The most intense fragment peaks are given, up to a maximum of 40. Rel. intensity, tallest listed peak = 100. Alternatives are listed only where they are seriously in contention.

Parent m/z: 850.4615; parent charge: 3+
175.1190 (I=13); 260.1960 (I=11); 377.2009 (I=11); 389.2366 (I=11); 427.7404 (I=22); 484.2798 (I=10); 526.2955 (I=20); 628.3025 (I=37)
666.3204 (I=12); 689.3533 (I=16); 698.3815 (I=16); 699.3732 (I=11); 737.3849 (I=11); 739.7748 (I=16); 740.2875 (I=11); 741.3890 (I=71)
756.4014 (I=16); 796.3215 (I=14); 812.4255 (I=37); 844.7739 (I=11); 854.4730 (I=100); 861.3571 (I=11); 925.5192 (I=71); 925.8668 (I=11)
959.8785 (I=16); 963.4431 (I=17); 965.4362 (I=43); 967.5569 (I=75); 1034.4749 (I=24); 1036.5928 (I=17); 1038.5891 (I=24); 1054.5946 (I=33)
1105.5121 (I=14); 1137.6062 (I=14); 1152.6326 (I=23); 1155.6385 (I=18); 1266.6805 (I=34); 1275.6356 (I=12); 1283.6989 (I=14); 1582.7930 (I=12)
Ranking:
* RQEVDILLSTQNNILNTAHEIK	near certain
Molecular formula: C109H185N33O37 | Mass error: +0.7 ppm | Protein: L-type lectin-like domain-containing protein (A0A7M7QLK1) | Neutral mass: 2548.363 Da | Order not fixed by the main ion series: R1-D5, T17-A18, I21-K22
Assignments:
- 260.1960: y2
- 389.2366: y3
- 526.2955: y4
- 698.3815: y6
- 812.4255: y7
- 925.5192: y8
- 1038.5891: y9
- 1152.6326: y10
- 1266.6805: y11
- 1582.7930: y14
- 628.3025: b5
- 741.3890: b6
- 854.4730: b7
- 427.7404: b7++
- 967.5569: b8
- 484.2798: b8++
- 1054.5946: b9
- 1155.6385: b10
- 1283.6989: b11
- 699.3732: b12++
- 756.4014: b13++
- 689.3533: y12-NH3++
- 1036.5928: b9-H2O
- 1137.6062: b10-H2O
- 844.7739: parent-NH3+++

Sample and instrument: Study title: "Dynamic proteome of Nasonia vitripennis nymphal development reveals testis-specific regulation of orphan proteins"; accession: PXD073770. The origin of the sample is Nasonia vitripennis. Proteolysis was carried out with trypsin. Run on Q Exactive HF.